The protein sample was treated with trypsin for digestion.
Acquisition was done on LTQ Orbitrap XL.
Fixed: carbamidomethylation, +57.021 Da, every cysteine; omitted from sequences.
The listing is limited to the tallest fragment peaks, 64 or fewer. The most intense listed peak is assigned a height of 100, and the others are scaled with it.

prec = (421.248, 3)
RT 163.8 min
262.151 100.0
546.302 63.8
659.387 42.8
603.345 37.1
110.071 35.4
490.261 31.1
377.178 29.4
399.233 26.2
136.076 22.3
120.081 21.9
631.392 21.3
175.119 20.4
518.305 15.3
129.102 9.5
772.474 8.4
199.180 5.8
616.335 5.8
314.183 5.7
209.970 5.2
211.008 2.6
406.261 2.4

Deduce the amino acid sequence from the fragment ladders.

The precursor has m/z 421.248 and charge 3+, which gives a neutral mass of 1260.722 Da.

y ions: C-terminus first, starting mass water plus a proton (19.018):
y1 175.119: +156.101 = R
y2 262.151: +87.032 = S
y3 377.178: +115.027 = D
y4 490.261: +113.083 = L/I
y5 603.345: +113.084 = L/I
What is left from the last y ion to MH+: 658.38 = residues left unassigned

Take a proton (1.007) as the start and read the b series from the N-terminus:
b? 399.233: +398.226 = residues left unassigned
b? 546.302: +147.069 = F
b? 659.387: +113.085 = L/I
b? 772.474: +113.087 = L/I

These singly charged ions give only part of the sequence: (398.226 Da)FLLLDSR. Read L as L or I.

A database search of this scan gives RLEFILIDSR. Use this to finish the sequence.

398.226 = RLE (calculated 398.228)
The whole peptide comes to 1260.719 Da, against 1260.722 measured.

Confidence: 99%
What each peak is:
120.08 immonium F
175.12 y1+
262.15 y2+
377.18 y3+
399.23 b3+
490.26 y4+
518.31 a4+
546.30 b4+
603.35 y5+
631.39 a5+
659.39 b5+
772.47 b6+